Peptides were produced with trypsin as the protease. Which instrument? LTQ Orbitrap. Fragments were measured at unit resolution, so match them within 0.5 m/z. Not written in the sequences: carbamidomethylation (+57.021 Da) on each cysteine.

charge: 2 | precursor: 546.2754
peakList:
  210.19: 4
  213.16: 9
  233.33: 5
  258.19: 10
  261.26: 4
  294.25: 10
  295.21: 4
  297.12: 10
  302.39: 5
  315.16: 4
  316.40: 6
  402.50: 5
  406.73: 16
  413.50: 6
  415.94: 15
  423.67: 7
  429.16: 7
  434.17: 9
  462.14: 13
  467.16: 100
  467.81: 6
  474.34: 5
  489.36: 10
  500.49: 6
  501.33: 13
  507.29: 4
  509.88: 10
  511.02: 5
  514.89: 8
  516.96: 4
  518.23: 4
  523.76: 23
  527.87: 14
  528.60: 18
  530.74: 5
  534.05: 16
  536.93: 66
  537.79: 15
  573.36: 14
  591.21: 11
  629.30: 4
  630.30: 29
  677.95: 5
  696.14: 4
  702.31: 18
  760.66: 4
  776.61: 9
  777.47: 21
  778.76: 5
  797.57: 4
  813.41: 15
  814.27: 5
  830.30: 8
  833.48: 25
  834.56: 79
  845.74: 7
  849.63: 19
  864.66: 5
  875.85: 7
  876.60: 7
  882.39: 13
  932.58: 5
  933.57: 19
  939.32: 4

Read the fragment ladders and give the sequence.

Precursor neutral mass is 1090.536 Da (m/z 546.2754, charge state 2+).

y ladder, starting at 19.018 for water plus a proton, read from the C-terminus:
y(n) 210.19: +191.17 = a stretch that the mass alone does not identify
y(n) 501.33: +291.14 = a gap consistent with C(+57.02) + M, or K/Q + Y
y(n) 630.30: +128.97 = E
y(n) 777.47: +147.17 = F
y(n) 834.56: +57.09 = G
y(n) 933.57: +99.01 = V
Delta mass, final y ion to intact peptide (MH+): 157.97 = a gap consistent with A + S, or G + T

From the N-terminus, the b series, with one proton (1.007) as its origin:
b(n) 258.19: +257.18 = a gap consistent with A + W, or C(+57.02) + P, or E + K/Q, or R + T
b(n) 315.16: +56.97 = G
b(n) 462.14: +146.98 = F
b(n) 591.21: +129.07 = E
b(n) 882.39: +291.18 = a gap consistent with C(+57.02) + M, or K/Q + Y
b(n) 939.32: +56.93 = G
Step from the final b ion to the whole peptide (MH+ - H2O): 134.21 = a stretch that the mass alone does not identify

From these steps alone: <gap 157.97>VGFE<gap 291.18>G<gap 134.21>.

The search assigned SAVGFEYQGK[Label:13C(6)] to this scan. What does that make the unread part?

157.97 Da is SA, whose residues add up to 158.069.
291.18 Da is YQ, whose residues add up to 291.122.
134.21 Da is K[Label:13C(6)], whose residues add up to 134.115.
Whole peptide: calculated 1090.539 Da, measured 1090.536.

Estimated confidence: 0.99
Labelled peaks:
210.19 y2
501.33 y4
630.30 y5
777.47 y6
834.56 y7
933.57 y8
467.16 y8^2+
258.19 b3
315.16 b4
462.14 b5
591.21 b6
882.39 b8
939.32 b9
297.12 b4-H2O
573.36 b6-H2O
536.93 precursor-H2O^2+